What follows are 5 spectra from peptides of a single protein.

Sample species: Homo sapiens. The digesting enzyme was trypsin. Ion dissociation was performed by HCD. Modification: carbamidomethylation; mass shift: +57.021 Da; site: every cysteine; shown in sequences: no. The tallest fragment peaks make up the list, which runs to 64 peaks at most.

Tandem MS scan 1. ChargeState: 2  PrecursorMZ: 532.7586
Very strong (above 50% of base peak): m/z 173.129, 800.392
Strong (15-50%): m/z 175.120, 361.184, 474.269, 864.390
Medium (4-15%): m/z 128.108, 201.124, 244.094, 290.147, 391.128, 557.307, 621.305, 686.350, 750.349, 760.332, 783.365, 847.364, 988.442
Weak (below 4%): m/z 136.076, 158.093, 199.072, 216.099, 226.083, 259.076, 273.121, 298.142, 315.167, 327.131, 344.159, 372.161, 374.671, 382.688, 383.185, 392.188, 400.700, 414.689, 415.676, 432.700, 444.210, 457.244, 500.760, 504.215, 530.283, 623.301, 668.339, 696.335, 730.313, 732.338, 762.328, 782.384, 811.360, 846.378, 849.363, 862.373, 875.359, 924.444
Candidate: SINEM[Oxidation]LADR
Confidence: 99%
Fragment assignments: a2 (173.129), y7-CH4SO (800.392), y7 (864.390), y4 (474.269), y1 (175.120), y3 (361.184), y5 (621.305), b2 (201.124), y6-CH4SO (686.350), y5-CH4SO (557.307), y6 (750.349), y7-NH3 (847.364), y2 (290.147), internal NE (244.094), internal NEM[Oxidation] (391.128), internal NE-CO (216.099), internal NE-H2O (226.083), b3 (315.167), y6-H2O (732.338), y7++ (432.700), y7-CH4SO++ (400.700), y7-H2O (846.378), y2-NH3 (273.121), y3-NH3 (344.159), y1-NH3 (158.093), b4 (444.210), y4-NH3 (457.244), precursor-CH4SO++ (500.760), internal INEM[Oxidation] (504.215), b3-NH3 (298.142)

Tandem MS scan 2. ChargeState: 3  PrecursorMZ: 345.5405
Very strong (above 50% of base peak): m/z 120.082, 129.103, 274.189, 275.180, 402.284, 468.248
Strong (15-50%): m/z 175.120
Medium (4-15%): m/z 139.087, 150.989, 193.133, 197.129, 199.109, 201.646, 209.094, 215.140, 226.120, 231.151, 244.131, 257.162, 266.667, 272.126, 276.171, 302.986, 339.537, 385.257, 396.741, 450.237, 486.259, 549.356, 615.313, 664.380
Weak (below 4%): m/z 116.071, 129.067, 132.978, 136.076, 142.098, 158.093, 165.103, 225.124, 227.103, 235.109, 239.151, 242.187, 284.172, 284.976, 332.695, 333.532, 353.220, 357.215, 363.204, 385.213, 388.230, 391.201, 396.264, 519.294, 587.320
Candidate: ELKDFKVR
Confidence: 99%
Fragment assignments: y2 (274.189), b4-H2O (468.248), y4++ (275.180), y3 (402.284), F immonium (120.082), y1 (175.120), y5 (664.380), precursor-H2O+++ (339.537), b4 (486.259), a2 (215.140), internal KD (244.131), y3-NH3++ (193.133), y4-NH3++ (266.667), y6++ (396.741), y4 (549.356), y3-NH3 (385.257), y3++ (201.646), y2-NH3 (257.162), internal FK (276.171), b5-H2O (615.313), y5++ (332.695), y6-NH3++ (388.230), b3-H2O (353.220), internal LKD (357.215), y1-NH3 (158.093), b2-H2O (225.124), internal KDFK (519.294), internal KDF (391.201), internal LK (242.187)

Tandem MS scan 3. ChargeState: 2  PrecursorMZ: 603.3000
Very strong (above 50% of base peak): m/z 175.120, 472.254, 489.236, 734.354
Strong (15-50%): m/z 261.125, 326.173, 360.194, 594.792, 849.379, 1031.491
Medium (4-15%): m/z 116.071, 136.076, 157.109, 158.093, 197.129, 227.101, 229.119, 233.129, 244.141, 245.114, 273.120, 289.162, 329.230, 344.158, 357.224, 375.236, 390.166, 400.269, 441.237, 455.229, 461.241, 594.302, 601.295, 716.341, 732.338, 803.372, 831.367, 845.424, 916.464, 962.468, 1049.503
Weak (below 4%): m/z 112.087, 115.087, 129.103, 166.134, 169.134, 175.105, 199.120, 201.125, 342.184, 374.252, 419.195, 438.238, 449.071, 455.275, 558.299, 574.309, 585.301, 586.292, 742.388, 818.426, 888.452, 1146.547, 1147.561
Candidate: RSIN[Deamidated]EMLADR
Confidence: 90%
Fragment assignments: b4 (472.254), y6 (734.354), y1 (175.120), b9 (1031.491), precursor-NH3++ (594.792), y7 (849.379), precursor-H2O++ (594.302), b5 (601.295), b6 (732.338), b3 (357.224), y9 (1049.503), b7 (845.424), b4-NH3 (455.229), y1-H2O (157.109), y3-NH3 (344.158), y6-H2O (716.341), a3 (329.230), internal IN[Deamidated] (229.119), y2-NH3 (273.120), b2 (244.141), b8 (916.464), y1-NH3 (158.093), y7-H2O (831.367), y8 (962.468), R-NH3 immonium (112.087), internal SI (201.125)

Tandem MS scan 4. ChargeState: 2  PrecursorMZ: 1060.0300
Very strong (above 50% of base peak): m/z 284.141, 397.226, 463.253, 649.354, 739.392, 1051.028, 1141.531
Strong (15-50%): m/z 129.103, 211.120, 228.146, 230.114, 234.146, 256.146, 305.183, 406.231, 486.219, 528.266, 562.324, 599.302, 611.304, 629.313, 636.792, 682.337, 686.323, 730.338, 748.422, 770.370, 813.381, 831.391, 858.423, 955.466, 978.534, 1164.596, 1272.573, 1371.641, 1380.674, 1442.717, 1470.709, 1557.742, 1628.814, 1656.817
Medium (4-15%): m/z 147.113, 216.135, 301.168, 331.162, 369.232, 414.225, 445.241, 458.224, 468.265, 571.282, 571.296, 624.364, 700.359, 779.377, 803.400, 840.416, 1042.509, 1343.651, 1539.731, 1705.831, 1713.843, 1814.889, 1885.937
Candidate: ARWPLDTDADMVVSVGTASK
Confidence: 99%
Fragment assignments: b6 (739.392), y5 (463.253), y7 (649.354), b10 (1141.531), internal WPL (397.226), internal WP (284.141), precursor-H2O++ (1051.028), b13 (1470.709), b8 (955.466), b12 (1371.641), y14 (1380.674), y2 (234.146), b11 (1272.573), y8 (748.422), y3 (305.183), b12++ (686.323), b15 (1656.817), y6 (562.324), y10 (978.534), internal GTA (230.114), b11++ (636.792), y4 (406.231), internal WP-CO (256.146), y12 (1164.596), b14-H2O++ (770.370), b2-NH3 (211.120), a13 (1442.717), y1-H2O (129.103), b14 (1557.742), b2 (228.146), a15 (1628.814), a12 (1343.651), y1 (147.113), b3 (414.225), y17 (1705.831), b16 (1713.843), b14-H2O (1539.731), y5-H2O (445.241), b14++ (779.377), b17 (1814.889), b5 (624.364), y2-H2O (216.135)

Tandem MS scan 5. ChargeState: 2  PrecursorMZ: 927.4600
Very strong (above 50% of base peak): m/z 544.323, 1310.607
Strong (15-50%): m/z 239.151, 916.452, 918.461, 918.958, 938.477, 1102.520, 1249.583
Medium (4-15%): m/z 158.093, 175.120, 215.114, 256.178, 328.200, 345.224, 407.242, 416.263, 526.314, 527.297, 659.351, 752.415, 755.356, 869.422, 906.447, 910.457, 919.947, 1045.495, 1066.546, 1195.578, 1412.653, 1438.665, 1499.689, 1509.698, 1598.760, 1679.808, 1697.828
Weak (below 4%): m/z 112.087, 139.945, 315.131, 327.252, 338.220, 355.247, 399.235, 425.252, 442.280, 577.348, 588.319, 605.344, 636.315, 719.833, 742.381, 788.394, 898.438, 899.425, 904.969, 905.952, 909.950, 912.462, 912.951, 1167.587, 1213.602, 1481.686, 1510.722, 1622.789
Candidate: VRVSYFGEQEDQALGR
Confidence: 90%
Fragment assignments: y5 (544.323), b11 (1310.607), precursor-NH3++ (918.958), precursor-H2O++ (918.461), b2-NH3 (239.151), b8 (938.477), y10 (1102.520), y8 (916.452), y11 (1249.583), y6 (659.351), y14 (1598.760), b10 (1195.578), y1 (175.120), y13 (1499.689), y5-NH3 (527.297), b15 (1679.808), b2 (256.178), b13 (1509.698), b6 (752.415), y12 (1412.653), y3-NH3 (328.200), b13++ (755.356), b12 (1438.665), y4 (416.263), y2-NH3 (215.114), y3 (345.224), b9 (1066.546), y9 (1045.495), y15-NH3++ (869.422), y1-NH3 (158.093), y7 (788.394), b5 (605.344), y13-H2O (1481.686), b3-NH3 (338.220), b14 (1622.789), b4 (442.280), b4-NH3 (425.252), a10 (1167.587), y8-H2O (898.438), b3 (355.247), b12++ (719.833), y4-NH3 (399.235), a5 (577.348), b5-NH3 (588.319), R-NH3 immonium (112.087), internal GEQ (315.131), y8-NH3 (899.425), a3 (327.252)

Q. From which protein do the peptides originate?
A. Protein-arginine deiminase type-1 (PADI1, Q9ULC6).

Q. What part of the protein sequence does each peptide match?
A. ARWPLDTDADMVVSVGTASK (66-85), ELKDFKVR (86-93), VRVSYFGEQEDQALGR (92-107), RSINEMLADR (525-534), SINEMLADR (526-534).

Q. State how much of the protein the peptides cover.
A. 8%, that is 52 of 663 residues.